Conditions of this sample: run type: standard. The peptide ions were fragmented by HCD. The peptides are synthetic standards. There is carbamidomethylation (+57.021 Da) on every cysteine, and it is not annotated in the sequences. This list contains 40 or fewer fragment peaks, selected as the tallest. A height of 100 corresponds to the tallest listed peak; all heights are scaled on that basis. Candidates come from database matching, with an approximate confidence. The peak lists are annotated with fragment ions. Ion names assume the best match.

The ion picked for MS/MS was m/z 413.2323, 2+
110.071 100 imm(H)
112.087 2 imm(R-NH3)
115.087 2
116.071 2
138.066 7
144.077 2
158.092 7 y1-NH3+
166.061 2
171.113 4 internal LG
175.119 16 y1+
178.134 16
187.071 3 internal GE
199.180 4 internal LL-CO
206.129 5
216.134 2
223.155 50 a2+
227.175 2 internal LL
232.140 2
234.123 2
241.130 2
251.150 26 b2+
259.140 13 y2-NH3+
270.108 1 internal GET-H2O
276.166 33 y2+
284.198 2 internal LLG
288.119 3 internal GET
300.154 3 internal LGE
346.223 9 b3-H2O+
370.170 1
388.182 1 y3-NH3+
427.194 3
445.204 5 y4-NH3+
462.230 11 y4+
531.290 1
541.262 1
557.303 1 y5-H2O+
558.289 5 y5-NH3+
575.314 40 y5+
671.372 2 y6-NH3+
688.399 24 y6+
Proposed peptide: HLLGETR
Posterior probability: 0.99
Modifications: none | Formula: C35H60N12O11 | Monoisotopic mass: 824.4505 Da | Error: -0.5 ppm | Intensity explained: 88% | Residues the ladder does not order: G4-E5